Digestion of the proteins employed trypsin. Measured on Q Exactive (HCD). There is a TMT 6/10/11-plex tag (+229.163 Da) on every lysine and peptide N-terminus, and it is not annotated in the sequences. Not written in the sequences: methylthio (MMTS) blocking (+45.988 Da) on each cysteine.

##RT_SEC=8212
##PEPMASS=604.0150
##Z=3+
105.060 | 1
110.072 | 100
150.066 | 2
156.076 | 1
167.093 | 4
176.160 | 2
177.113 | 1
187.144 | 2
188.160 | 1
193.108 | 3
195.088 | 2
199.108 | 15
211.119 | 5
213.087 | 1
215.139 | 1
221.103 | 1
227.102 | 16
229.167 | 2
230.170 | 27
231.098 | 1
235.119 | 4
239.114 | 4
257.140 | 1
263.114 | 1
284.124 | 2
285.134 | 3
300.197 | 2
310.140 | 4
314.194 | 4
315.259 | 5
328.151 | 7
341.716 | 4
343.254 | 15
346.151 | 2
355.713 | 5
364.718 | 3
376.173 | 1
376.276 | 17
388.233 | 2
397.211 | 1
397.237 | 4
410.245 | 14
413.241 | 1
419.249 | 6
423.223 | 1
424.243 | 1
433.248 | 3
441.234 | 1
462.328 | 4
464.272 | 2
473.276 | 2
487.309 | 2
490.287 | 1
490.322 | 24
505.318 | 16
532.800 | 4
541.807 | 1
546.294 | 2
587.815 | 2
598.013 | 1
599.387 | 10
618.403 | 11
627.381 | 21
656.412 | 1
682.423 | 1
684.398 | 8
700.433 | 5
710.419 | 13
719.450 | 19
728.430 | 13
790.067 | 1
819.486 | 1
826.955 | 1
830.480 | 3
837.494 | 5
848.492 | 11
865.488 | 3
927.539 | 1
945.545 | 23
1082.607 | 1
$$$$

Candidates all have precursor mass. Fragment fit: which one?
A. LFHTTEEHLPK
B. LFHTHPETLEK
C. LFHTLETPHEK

Choose B, LFHTHPETLEK.

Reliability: 99%
Peak annotations: 110.07 imm. H, 230.17 whole tag, 490.32 b2, 945.55 y6, 627.38 b3, 719.45 y4, 376.28 y1, 227.10 int PE, 505.32 y2, 199.11 int PE-28, 343.25 b1, 710.42 b4-18, 728.43 b4, 618.40 y3, 848.49 y5, 599.39 a3, 328.15 int PET, 355.71 b4-18^2, 211.12 int HT-28, 315.26 a1, 700.43 a4, 837.49 a5, 235.12 int HP, 239.11 int HT, 532.80 y7-18^2, 314.19 b3^2, 310.14 int PET-18, 462.33 a2, 364.72 b4^2, 285.13 int FH, 830.48 y5-18, 865.49 b5, 433.25 b5^2, 473.28 y6^2, 187.14 int TL-28, 587.82 b8-18^2, 487.31 y2-18, 464.27 y6-18^2, 546.29 b7^2, 213.09 int ET-18, 221.10 int HT-18, 424.24 b5-18^2, 1082.61 y7, 598.01 precursor-18^3, 927.54 y6-18, 257.14 int FH-28, 231.10 int ET, 441.23 int PETL, 541.81 y7^2, 215.14 int TL, 376.17 int HTH